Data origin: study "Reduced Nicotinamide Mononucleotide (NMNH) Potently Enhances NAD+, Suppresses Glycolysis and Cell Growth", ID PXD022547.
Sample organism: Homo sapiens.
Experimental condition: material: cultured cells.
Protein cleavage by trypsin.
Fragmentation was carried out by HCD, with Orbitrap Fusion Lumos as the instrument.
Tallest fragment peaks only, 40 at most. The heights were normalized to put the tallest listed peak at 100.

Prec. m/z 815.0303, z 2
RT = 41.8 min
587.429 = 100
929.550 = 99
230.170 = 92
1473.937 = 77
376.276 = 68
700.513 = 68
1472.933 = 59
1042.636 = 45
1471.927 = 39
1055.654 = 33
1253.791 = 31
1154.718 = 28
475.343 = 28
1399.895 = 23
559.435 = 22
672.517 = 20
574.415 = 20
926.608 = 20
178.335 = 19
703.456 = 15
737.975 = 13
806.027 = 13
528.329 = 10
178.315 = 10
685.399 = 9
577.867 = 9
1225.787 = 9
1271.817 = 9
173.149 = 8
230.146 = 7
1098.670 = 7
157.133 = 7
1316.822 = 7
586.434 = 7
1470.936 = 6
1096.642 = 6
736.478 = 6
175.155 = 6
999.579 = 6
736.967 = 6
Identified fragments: [(376.276, "y1"), (475.343, "y2"), (574.415, "y3"), (703.456, "y4"), (929.550, "y6"), (1042.636, "y7"), (587.429, "b1"), (700.513, "b2"), (926.608, "b4"), (1055.654, "b5"), (528.329, "b5++"), (1154.718, "b6"), (577.867, "b6++"), (1253.791, "b7"), (559.435, "a1"), (672.517, "a2"), (1225.787, "a7"), (806.027, "prec-H2O++"), (230.170, "cleaved tag")]
Peptide: [+229.1629]-K[+229.1629]LPEEVVK[+229.1629] (0.99)
Modified residues: a TMT 6/10/11-plex tag on the N-terminus, a TMT 6/10/11-plex tag on K1 and a TMT 6/10/11-plex tag on K8 | Theoretical neutral mass: 1628.0481 Da | Error: -1.3 ppm | Cleavages seen: 6 of 7 | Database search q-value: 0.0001 | Measured neutral mass: 1628.046 Da